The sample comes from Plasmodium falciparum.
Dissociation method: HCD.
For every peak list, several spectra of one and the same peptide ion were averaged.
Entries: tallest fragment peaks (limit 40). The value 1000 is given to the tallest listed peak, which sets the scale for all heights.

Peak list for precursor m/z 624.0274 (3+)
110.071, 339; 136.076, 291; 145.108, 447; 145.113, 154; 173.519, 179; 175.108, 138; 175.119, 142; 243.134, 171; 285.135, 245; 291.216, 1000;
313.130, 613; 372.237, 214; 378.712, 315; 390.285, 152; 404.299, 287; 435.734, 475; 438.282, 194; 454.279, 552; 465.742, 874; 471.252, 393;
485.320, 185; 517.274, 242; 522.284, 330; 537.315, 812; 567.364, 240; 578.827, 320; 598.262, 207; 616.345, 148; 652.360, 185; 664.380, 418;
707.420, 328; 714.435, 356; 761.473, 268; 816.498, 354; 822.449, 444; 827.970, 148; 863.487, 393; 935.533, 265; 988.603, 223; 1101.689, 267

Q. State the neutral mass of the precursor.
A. 1869.060 Da = 3 × (m/z − 1.00728).

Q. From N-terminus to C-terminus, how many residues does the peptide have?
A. 13 residues long.

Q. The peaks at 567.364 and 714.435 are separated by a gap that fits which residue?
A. Between the peaks lies a gap of 147.071, matching phenylalanine (F), for which the residue mass is 147.068.

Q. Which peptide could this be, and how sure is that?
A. (itraq4)-AEISRNDLIFLYK(itraq4)
Reliability: secure
Alternatives: none close

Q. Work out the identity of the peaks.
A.
mz,ion
291.216,y1
465.742,b7^2+
537.315,internal IFLY
454.279,y2
145.108,cleaved tag
714.435,y4
522.284,b8^2+
578.827,b9^2+
136.076,Imm-Y
935.533,prec^2+
567.364,y3
652.360,b10^2+
827.970,y12^2+

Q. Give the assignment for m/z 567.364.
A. The m/z 567.364 peak is y3, meaning the last 3 residues (LYK), charge 1+.

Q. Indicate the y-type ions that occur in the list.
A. y1, y2, y3, y4 and y12.